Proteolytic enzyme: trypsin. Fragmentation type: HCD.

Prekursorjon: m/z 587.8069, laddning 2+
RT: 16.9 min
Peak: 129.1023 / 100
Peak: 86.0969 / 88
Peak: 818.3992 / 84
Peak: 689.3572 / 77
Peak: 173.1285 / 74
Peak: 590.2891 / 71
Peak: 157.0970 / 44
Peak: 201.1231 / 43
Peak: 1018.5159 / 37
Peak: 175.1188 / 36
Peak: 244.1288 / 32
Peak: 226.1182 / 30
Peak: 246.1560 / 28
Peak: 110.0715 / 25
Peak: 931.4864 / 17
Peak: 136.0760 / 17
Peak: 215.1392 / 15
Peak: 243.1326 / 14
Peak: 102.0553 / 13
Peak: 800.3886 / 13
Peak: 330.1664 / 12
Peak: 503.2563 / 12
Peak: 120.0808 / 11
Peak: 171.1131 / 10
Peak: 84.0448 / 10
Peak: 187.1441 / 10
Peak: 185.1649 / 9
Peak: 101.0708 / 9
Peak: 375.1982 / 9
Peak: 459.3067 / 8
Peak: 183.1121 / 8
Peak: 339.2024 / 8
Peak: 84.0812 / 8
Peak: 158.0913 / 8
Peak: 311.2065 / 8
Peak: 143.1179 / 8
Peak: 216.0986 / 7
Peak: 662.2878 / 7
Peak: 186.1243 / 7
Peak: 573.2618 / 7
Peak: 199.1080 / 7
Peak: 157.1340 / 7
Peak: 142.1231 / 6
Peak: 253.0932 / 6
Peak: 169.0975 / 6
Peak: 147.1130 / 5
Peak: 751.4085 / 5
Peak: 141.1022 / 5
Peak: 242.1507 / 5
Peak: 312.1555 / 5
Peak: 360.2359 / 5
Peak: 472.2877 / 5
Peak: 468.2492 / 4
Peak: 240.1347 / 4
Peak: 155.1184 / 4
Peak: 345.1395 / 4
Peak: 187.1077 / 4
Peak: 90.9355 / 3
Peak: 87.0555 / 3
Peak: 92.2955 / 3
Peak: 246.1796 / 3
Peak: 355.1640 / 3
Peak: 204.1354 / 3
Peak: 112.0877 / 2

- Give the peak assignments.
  [(175.1188, "y1 +R"), (246.1560, "y2 +A"), (375.1982, "y3 +E"), (503.2563, "y4 +Q"), (590.2891, "y5 +S"), (689.3572, "y6 +V"), (818.3992, "y7 +E"), (931.4864, "y8 +L"), (1018.5159, "y9 +S"), (157.0970, "b2 +GV"), (244.1288, "b3 +S"), (158.0913, "y1-NH3"), (573.2618, "y5-NH3"), (800.3886, "y7-H2O"), (226.1182, "b3-H2O"), (339.2024, "b4-H2O"), (468.2492, "b5-H2O"), (129.1023, "a2"), (169.0975, "internal VS-H2O"), (173.1285, "internal SL-CO"), (183.1121, "internal SL-H2O"), (187.1077, "internal VS"), (201.1231, "internal SL"), (215.1392, "internal LE-CO"), (216.0986, "internal SQ"), (243.1326, "internal LE"), (312.1555, "internal SLE-H2O"), (330.1664, "internal SLE"), (345.1395, "internal SQE"), (84.0448, "imm E-H2O"), (86.0969, "imm L/I"), (101.0708, "imm Q"), (102.0553, "imm E"), (112.0877, "imm R-NH3")]

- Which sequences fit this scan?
  GVSLEVSQEAR, probability 99%

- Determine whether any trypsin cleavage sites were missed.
  It has none.

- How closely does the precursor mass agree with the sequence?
  From the calculated m/z, 587.8068, an error of +0.2 ppm follows.

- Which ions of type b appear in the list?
  b2 and b3.

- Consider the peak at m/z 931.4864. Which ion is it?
  The m/z 931.4864 peak is y8, meaning the last 8 residues (LEVSQEAR), charge 1+.